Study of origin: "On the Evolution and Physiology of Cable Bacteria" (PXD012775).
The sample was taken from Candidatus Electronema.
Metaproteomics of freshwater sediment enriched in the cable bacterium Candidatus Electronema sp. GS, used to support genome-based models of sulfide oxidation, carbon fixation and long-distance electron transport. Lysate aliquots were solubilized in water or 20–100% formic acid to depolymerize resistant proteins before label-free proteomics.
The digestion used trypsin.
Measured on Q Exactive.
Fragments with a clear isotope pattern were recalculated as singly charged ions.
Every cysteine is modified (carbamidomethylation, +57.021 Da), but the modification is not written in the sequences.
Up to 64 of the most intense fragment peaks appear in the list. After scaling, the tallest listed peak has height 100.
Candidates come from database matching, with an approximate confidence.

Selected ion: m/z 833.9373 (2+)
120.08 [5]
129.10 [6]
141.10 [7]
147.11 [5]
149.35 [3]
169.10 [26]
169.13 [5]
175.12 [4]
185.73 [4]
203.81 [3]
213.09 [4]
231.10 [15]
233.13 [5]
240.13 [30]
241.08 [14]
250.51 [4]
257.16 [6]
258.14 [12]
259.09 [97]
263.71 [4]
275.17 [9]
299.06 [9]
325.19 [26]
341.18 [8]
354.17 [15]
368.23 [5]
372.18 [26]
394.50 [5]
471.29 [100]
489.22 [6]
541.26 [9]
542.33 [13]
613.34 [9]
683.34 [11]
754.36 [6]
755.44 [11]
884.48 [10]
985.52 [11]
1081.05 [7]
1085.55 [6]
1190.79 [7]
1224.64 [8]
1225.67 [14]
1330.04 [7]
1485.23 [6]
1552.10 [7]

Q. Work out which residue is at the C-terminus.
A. Lysine, written K.

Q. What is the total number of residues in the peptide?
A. Residues: 17.

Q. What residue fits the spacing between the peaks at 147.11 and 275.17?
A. Difference 128.06, in line with glutamine (Q) (residue mass 128.06).

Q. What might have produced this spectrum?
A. EEIAPAATEAAAAPVQK - 99%

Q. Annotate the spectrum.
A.
y1-H2O: 129.10
internal AP-CO: 141.10
y1: 147.11
internal AP: 169.10
a2: 231.10
internal APA: 240.13
b2-H2O: 241.08
y2-H2O: 257.16
y2-NH3: 258.14
b2: 259.09
y2: 275.17
internal PVQ: 325.19
internal PAAT: 341.18
b3-H2O: 354.17
b3: 372.18
y4: 471.29
internal PAATEA: 541.26
y5: 542.33
y8: 755.44
y9: 884.48

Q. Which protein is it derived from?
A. tRNA_anti-like (CDV28_11617, A0A521G1U8), residues 23 to 39.

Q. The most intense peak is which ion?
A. m/z 471.29 = y4; the last 4 residues (PVQK), charge 1+.

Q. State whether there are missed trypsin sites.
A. There are none.